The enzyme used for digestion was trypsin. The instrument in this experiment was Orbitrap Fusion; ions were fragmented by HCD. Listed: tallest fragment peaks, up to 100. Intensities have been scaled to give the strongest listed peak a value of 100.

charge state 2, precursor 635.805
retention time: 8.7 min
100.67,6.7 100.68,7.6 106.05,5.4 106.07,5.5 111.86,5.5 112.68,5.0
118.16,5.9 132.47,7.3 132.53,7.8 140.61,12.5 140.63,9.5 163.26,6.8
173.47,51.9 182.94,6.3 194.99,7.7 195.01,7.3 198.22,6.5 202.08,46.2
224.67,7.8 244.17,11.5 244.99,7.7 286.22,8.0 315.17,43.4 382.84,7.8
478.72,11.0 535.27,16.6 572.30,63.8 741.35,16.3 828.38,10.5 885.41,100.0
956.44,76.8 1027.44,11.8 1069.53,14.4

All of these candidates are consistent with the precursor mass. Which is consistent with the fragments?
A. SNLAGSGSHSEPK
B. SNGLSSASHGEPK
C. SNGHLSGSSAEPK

A. A count of matched b and y ions gives 11 for A, 5 for B and 5 for C.

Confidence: 0.99
Peak assignments: b2+ 202.08; y2+ 244.17; b3+ 315.17; y10++ 478.72; y11++ 535.27; y7+ 741.35; y8+ 828.38; y9+ 885.41; y10+ 956.44; b11+ 1027.44; y11+ 1069.53